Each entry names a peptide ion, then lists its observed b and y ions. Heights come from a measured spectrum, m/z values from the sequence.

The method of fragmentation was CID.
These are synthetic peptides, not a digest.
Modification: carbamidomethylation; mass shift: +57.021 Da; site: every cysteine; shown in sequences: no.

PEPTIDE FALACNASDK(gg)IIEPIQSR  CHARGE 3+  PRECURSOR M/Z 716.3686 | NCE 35
219.11 40 b2
262.15 30 y2
300.68 80 y5++
332.20 90 b3
365.20 20 y6++
390.21 50 y3
403.23 80 b4
421.74 50 y7++
478.28 20 y8++
503.29 40 y4
563.26 50 b5
596.77 150 b10++
599.35 60 y9++
600.35 999 y5
653.32 280 b11++
656.86 60 y10++
677.31 30 b6
700.38 120 y11++
709.86 20 b12++
729.39 649 y6
735.90 50 y12++
748.34 110 b7
774.38 300 b13++
792.92 110 y13++
822.91 40 b14++
835.38 50 b8
842.47 569 y7
872.94 430 y14++
879.45 30 b15++
908.45 529 y15++
943.48 40 b16++
950.40 70 b9
955.56 70 y8
965.00 240 y16++
986.99 10 b17++
1000.52 90 y17++
1192.54 40 b10
1305.63 60 b11
1418.71 20 b12
1547.75 20 b13

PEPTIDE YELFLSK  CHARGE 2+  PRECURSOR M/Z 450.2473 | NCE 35
147.11 10 y1
234.14 40 y2
293.11 509 b2
347.23 40 y3
406.20 60 b3
494.30 150 y4
553.27 20 b4
607.38 999 y5
666.35 20 b5
736.42 100 y6

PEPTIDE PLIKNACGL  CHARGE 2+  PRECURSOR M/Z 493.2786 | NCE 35
189.12 70 y2
211.14 370 b2
324.23 140 b3
331.67 40 y6++
349.15 130 y3
399.22 220 b7++
420.19 50 y4
427.73 140 b8++
444.75 20 y8++
452.32 50 b4
534.23 60 y5
566.37 20 b5
637.40 110 b6
662.33 380 y6
775.41 999 y7
797.43 170 b7
854.46 60 b8
888.50 140 y8

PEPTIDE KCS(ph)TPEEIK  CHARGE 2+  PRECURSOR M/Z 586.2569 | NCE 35
259.64 20 y4++
260.20 679 y2
279.09 30 b4++
289.13 559 b2
327.62 60 b5++
358.69 480 y6++
389.24 889 y3
392.14 110 b6++
442.19 380 y7++
456.13 140 b3
513.20 490 b8++
518.28 180 y4
522.21 999 y8++
557.18 350 b4
615.33 889 y5
654.23 20 b5
716.38 969 y6
783.27 230 b6
883.38 390 y7
912.32 849 b7
1025.40 260 b8
1043.41 490 y8

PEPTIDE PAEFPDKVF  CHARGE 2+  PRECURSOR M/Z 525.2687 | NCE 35
166.09 260 y1
169.10 160 b2
265.15 350 y2
298.14 280 b3
303.17 20 y5++
376.70 30 y6++
393.25 120 y3
441.22 70 y7++
442.73 999 b8++
445.21 500 b4
476.74 20 y8++
508.28 290 y4
542.26 40 b5
605.33 659 y5
657.29 120 b6
752.40 340 y6
785.38 410 b7
881.44 280 y7
884.45 460 b8
952.48 90 y8

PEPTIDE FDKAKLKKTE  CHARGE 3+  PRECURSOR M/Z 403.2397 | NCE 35
148.06 50 y1
231.62 30 b4++
249.11 40 y2
253.15 10 y4++
263.10 140 b2
295.67 40 b5++
309.69 220 y5++
352.21 50 b6++
373.74 50 y6++
377.20 150 y3
391.20 350 b3
409.26 40 y7++
416.26 50 b7++
462.23 40 b4
473.31 999 y8++
480.31 240 b8++
505.30 160 y4
530.82 819 y9++
590.33 40 b5
618.38 70 y5
746.48 20 y6
817.51 20 y7
831.51 20 b7

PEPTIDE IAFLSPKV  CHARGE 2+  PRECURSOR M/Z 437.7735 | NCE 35
185.13 350 b2
246.18 20 y2
332.20 230 b3
343.23 80 y3
345.71 200 y6++
379.23 50 b7++
381.23 20 y7++
430.27 340 y4
445.28 50 b4
532.31 30 b5
543.35 240 y5
629.37 10 b6
690.42 999 y6
757.46 50 b7
761.46 130 y7

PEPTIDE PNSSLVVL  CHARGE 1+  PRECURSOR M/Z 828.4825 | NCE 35
299.14 180 b3
386.17 40 b4
499.25 190 b5
598.32 999 b6
617.39 10 y6
697.39 949 b7

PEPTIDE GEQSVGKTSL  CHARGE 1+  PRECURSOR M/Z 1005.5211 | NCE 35
315.13 40 b3
448.28 220 y4
501.23 220 b5
505.30 450 y5
558.25 120 b6
604.37 120 y6
686.35 180 b7
691.40 260 y7
787.39 999 b8
819.46 90 y8
874.43 440 b9

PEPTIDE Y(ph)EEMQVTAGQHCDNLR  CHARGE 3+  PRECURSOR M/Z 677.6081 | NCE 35
373.08 260 b2
402.25 50 y3
407.68 60 y6++
471.71 20 y7++
500.22 290 y8++
502.12 160 b3
517.27 20 y4
535.74 250 y9++
586.27 999 y10++
633.16 130 b4
635.80 639 y11++
699.83 470 y12++
757.78 20 b12++
761.22 110 b5
765.35 669 y13++
814.36 20 y6
815.29 20 b13++
829.87 979 y14++
860.29 210 b6
894.39 30 y15++
942.42 30 y7
961.34 40 b7
1032.37 60 b8
1217.45 10 b10

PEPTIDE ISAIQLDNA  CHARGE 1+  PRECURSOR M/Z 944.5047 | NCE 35
385.24 70 b4
432.21 50 y4
513.30 460 b5
560.27 450 y5
626.39 539 b6
673.35 170 y6
741.41 909 b7
744.39 130 y7
831.42 90 y8
855.46 999 b8

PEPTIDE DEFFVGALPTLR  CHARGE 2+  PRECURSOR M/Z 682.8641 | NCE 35
245.08 30 b2
288.20 10 y2
389.25 10 y3
392.15 120 b3
486.30 919 y4
487.30 200 y9++
539.21 220 b4
560.83 130 y10++
599.39 330 y5
625.35 170 y11++
638.28 659 b5
670.42 100 y6
695.30 40 b6
727.45 999 y7
766.34 250 b7
826.51 360 y8
879.42 679 b8
973.58 100 y9
1120.65 20 y10
1190.61 20 b11